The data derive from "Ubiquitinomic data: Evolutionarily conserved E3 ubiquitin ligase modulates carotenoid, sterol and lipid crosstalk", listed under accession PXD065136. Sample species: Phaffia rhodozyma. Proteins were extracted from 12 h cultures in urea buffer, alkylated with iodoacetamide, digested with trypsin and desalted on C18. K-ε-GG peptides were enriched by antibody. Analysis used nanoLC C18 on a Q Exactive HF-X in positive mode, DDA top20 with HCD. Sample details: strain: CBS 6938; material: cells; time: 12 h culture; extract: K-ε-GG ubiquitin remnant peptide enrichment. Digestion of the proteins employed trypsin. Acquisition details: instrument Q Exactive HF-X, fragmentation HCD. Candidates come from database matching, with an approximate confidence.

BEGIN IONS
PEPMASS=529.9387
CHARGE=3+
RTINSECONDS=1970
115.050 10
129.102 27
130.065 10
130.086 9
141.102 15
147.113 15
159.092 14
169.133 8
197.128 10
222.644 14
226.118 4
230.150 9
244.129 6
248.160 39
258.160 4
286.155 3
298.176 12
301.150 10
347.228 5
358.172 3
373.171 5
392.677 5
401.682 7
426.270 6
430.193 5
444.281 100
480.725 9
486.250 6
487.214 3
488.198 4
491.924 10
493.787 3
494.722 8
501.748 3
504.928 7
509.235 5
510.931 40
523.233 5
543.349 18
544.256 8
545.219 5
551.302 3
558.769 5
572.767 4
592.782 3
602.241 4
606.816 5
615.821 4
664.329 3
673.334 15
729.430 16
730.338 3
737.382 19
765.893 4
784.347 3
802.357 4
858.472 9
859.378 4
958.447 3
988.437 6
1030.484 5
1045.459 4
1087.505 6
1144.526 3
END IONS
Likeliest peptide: K(gg)DEDKEWVPVTK (98%)
Modified residues: a diglycine remnant of ubiquitin on K1
Chemical formula: C70H110N18O24
Cleavages seen: 11 of 11
Species: Phaffia rhodozyma
Neutral mass: 1586.794 Da
Annotated peaks: y1 (147.113) | y2 (248.160) | y3 (347.228) | y4 (444.281) | y4^2 (222.644) | y5 (543.349) | y6 (729.430) | y7 (858.472) | y8^2 (493.787) | y9^2 (551.302) | y10^2 (615.821) | y11^2 (673.334) | b2 (358.172) | b3 (487.214) | b4 (602.241) | b5 (730.338) | b6 (859.378) | b6^2 (430.193) | b7 (1045.459) | b7^2 (523.233) | b8 (1144.526) | b8^2 (572.767) | y1-18 (129.102) | y1-17 (130.086) | y2-18 (230.150) | y4-18 (426.270) | y10-18^2 (606.816) | y11-18^2 (664.329) | int. VP-28 (169.133) | int. VP (197.128) | int. DK (244.129) | int. WV-28 (258.160) | int. WV (286.155) | int. PVT (298.176) | int. EDK (373.171) | int. DEDK (488.198) | immonium W (159.092)